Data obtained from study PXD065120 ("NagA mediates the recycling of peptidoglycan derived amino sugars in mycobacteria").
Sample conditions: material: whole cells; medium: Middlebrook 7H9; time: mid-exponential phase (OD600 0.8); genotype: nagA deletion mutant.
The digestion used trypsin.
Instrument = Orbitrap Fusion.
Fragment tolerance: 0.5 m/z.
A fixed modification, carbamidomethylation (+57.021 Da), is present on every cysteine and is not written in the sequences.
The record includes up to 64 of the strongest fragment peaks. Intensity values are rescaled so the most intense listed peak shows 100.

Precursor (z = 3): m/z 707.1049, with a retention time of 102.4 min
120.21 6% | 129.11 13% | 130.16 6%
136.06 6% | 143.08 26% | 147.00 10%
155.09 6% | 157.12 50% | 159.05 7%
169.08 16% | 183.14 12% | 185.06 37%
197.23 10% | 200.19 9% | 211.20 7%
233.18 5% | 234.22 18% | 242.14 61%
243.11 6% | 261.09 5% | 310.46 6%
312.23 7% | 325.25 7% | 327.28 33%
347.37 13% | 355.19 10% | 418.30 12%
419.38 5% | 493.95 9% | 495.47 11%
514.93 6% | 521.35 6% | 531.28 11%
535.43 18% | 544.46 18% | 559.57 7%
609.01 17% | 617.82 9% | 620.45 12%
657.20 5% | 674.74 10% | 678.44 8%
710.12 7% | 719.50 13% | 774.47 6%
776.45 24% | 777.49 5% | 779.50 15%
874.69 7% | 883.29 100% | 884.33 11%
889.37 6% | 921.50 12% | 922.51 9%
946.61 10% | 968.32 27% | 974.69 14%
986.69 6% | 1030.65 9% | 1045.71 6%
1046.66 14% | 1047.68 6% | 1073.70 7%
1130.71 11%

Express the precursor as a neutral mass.
2118.293 Da, where the mass equals 3 times (m/z − 1.00728).

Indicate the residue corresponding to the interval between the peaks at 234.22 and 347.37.
Spacing 113.15 -> leucine or isoleucine (L/I), residue mass 113.08.

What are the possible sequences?
ALGIPARPVVVGPITFLALSK
Certainty: almost certain, 99%
Alternative assignments: none

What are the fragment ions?
y1 147.00, y2 234.22, y3 347.37, y4 418.30, y5 531.28, y6 678.44, y7 779.50, y9(2+) 495.47, y10 1046.66, y17(2+) 883.29, y19(2+) 968.32, b2 185.06, b3 242.14, b4 355.19, b8 776.45, b10 974.69, b11 1073.70, b12 1130.71, y1-H2O 129.11, y10-H2O(2+) 514.93, a2 157.12, a4 327.28, Imm-F 120.21, b8 M+1 777.49, y10 M+1 1047.68